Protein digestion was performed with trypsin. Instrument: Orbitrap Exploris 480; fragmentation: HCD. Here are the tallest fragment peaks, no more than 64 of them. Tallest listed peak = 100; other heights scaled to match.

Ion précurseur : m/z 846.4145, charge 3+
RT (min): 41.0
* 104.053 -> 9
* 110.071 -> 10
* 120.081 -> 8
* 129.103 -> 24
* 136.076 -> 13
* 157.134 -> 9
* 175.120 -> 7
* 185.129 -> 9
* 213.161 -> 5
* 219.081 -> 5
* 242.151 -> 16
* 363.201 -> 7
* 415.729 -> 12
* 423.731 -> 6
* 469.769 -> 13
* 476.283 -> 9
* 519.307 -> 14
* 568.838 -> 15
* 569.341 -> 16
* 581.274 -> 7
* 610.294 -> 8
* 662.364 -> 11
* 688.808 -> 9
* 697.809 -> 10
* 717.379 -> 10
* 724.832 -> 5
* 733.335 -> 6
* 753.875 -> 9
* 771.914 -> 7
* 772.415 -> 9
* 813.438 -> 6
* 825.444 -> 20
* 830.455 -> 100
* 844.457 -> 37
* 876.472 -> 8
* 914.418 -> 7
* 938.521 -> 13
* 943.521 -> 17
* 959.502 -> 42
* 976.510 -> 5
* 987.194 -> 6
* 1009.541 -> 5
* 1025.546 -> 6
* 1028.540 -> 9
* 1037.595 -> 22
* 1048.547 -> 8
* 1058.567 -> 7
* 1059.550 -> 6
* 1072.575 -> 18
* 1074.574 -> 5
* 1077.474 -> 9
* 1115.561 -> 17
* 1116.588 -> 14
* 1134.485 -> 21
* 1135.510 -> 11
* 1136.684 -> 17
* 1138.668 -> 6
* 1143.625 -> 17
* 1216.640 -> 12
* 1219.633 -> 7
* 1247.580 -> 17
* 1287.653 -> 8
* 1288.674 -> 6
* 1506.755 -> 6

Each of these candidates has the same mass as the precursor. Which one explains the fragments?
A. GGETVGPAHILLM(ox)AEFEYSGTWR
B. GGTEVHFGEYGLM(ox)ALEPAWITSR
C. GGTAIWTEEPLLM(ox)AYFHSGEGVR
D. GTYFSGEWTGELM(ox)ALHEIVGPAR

B, i.e. GGTEVHFGEYGLM(ox)ALEPAWITSR. Matching b and y ions: 1 for A, 16 for B, 1 for C and 1 for D.

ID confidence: 0.99
Peak labels: y7 = 830.46; y8 = 959.50; b11 = 1134.49; y9 = 1072.58; y10 = 1143.63; b12 = 1247.58; immonium Y = 136.08; y7^2+ = 415.73; y5 = 662.36; b13^2+ = 697.81; immonium H = 110.07; internal AL-28 = 157.13; y4 = 476.28; immonium M = 104.05; internal AL = 185.13; b13-18^2+ = 688.81; b10 = 1077.47; immonium F = 120.08; b9 = 914.42; y1 = 175.12; y3 = 363.20; b6 = 581.27; b14^2+ = 733.34; y7-17 = 813.44; internal M(ox)A = 219.08